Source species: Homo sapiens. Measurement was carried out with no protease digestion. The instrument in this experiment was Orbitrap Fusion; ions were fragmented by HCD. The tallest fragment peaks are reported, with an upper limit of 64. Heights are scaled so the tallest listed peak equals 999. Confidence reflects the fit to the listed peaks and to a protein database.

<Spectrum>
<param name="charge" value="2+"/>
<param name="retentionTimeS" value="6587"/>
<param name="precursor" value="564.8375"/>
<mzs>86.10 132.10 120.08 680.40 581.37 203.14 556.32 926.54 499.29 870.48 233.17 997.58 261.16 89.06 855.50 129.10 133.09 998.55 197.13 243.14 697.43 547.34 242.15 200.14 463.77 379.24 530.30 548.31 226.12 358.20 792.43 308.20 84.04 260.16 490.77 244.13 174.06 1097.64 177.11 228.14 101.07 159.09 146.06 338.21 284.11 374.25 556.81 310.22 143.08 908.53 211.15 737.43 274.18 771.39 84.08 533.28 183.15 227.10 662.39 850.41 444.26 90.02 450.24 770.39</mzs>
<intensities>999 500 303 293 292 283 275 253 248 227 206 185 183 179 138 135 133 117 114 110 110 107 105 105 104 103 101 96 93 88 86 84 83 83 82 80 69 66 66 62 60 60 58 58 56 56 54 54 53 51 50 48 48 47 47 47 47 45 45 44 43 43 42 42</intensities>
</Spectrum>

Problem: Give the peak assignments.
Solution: 86.10 imm. L/I; 120.08 imm. F; 132.10 y1; 143.08 int AA; 183.15 int PL-CO; 203.14 y2; 211.15 int PL; 233.17 a2; 261.16 b2; 274.18 y3; 308.20 int PPL; 374.25 b3; 379.24 int PPLA; 530.30 b5-H2O; 581.37 y6; 737.43 y8-H2O; 855.50 b8; 908.53 b9-H2O; 926.54 b9; 997.58 b10

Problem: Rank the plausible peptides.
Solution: FLLSSPPLAAL, probability 99%

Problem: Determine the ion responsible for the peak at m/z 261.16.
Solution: You are looking at b2 at m/z 261.16, which corresponds to the first 2 residues (FL), charge 1+.

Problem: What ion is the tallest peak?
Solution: m/z 86.10, ion imm. L/I, the immonium ion of leucine or isoleucine.

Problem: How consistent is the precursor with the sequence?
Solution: Taking 564.8368 as the calculated m/z, the error equals +1.2 ppm.

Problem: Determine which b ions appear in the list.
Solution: b2, b3, b8, b9 and b10.